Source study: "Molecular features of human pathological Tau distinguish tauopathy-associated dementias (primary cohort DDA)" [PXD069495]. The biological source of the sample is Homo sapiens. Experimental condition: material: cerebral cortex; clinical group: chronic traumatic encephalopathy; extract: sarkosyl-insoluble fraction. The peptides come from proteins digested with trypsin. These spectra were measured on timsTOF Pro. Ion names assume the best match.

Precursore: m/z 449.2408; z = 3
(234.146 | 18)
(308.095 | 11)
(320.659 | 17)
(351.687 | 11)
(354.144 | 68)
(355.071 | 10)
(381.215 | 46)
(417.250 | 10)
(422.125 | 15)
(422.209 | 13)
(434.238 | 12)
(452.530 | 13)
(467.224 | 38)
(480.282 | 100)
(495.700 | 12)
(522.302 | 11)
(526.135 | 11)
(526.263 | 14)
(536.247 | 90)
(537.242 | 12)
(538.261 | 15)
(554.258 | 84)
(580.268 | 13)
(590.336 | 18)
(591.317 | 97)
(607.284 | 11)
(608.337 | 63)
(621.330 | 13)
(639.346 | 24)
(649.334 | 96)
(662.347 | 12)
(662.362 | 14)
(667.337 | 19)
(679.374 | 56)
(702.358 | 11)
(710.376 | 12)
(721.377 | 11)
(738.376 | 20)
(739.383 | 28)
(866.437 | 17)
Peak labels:
| m/z | ion |
|---|---|
| 234.146 | y2 |
| 354.144 | b3 |
| 381.215 | y3 |
| 467.224 | b4 |
| 480.282 | y4 |
| 526.263 | a5 |
| 536.247 | b5-H2O |
| 554.258 | b5 |
| 590.336 | y5-H2O |
| 591.317 | y5-NH3 |
| 608.337 | y5 |
| 621.330 | y11-NH3++ |
| 639.346 | a6 |
| 649.334 | b6-H2O |
| 662.347 | y6-NH3 |
| 667.337 | b6 |
| 679.374 | y6 |
| 738.376 | b7 |
| 866.437 | b8 |
Match: SEHISLAQVFSK (confidence 99%)
Modifications: none
Formula: C60H96N16O19
Matched intensity: 76%
Backbone bonds with an ion: 8 of 11
Source protein: ATP-binding cassette sub-family A member 2 (ABCA2, Q9BZC7)
Species: Homo sapiens
Stretches of unproven order: S1-H3, S11-K12